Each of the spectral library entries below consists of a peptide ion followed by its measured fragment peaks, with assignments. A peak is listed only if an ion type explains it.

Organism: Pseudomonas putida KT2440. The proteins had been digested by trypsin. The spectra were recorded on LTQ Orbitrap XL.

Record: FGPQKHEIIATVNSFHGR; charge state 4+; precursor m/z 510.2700
177.102 10 a(2)
185.103 16 y(3)++
205.096 17 b(2)
232.140 44 y(2)
302.152 5 b(3)
359.175 19 y(6)++
369.198 75 y(3)
408.711 18 y(7)++
412.705 44 b(7)++
459.239 35 y(8)++
469.248 29 b(8)++
494.750 25 y(9)++
516.266 44 y(4)
525.787 5 b(9)++
551.289 5 y(10)++
561.312 5 b(10)++
602.822 23 b(11)-H2O++
603.298 60 y(5)
611.833 12 b(11)++
677.347 12 b(6)-H2O
717.342 100 y(6)
816.412 19 y(7)
917.459 19 y(8)
988.495 30 y(9)
Probability correct: 99%

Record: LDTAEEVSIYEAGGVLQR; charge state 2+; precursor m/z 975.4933
175.118 15 y(1)
416.259 4 y(3)
530.244 7 b(5)
629.374 21 y(6)
659.285 8 b(6)
700.410 23 y(7)
829.459 25 y(8)
992.514 97 y(9)
1105.601 21 y(10)
1192.624 100 y(11)
1291.690 27 y(12)
1420.742 16 y(13)
Probability correct: 99%

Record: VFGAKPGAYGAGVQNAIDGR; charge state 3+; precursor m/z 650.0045
136.075 21 Y immonium
175.118 21 y(1)
219.149 68 a(2)
232.140 76 y(2)
247.141 19 b(2)
347.167 10 y(3)
460.251 18 y(4)
531.288 20 y(5)
645.329 92 y(6)
756.358 21 y(7)-NH3
773.385 100 y(7)
851.427 8 y(18)++
929.471 32 y(9)
1076.551 44 b(12)
Probability correct: 99%